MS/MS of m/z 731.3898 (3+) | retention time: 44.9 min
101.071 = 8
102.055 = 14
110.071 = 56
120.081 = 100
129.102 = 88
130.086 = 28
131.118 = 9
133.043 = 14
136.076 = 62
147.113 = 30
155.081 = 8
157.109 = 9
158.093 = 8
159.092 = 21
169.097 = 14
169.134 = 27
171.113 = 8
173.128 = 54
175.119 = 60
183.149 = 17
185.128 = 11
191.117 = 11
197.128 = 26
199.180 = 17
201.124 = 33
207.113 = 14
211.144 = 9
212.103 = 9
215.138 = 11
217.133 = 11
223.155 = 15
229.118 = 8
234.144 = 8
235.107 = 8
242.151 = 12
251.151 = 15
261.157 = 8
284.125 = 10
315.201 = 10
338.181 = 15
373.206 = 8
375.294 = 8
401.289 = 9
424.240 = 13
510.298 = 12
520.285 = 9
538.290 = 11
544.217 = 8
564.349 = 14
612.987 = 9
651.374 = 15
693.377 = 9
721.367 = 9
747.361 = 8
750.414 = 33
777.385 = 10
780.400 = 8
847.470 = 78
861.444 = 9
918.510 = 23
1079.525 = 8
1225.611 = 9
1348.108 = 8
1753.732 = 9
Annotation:
mz,ion
175.119,y(1)+ +R
401.289,y(3)+ +LL
564.349,y(4)+ +Y
750.414,y(6)+ +GE
847.470,y(7)+ +P
424.240,y(7)++
918.510,y(8)+ +A
1225.611,y(10)+ +FC[Carbamidomethyl]
201.124,b(2)+ +SL
538.290,b(5)+ +SLH
651.374,b(6)+ +I
157.109,y(1)-H2O+
158.093,y(1)-NH3+
520.285,b(5)-H2O+
173.128,a(2)+
155.081,int(PG)
169.097,int(AP)
207.113,int(SF-CO)
223.155,int(LH-CO)
235.107,int(SF)
251.151,int(LH)
284.125,int(PGE)
338.181,int(SLH)
102.055,imm E
110.071,imm H
120.081,imm F
133.043,imm C(cam)
136.076,imm Y
Peptide: SLSLHIKTSFC[Carbamidomethyl]APGEYLLR, 99%
Mods: carbamidomethylation on C11; Formula: C99H158N26O28S; Calculated monoisotopic mass: 2191.1460 Da; Precursor error: +0.7 ppm; Backbone bonds with an ion: 10 of 18; Residues the ladder does not order: S1-L2, S3-H5, K7-S9, F10-C11, G14-E15

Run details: Sample details: run type: standard. Which fragmentation method? HCD. Source: synthetic peptides.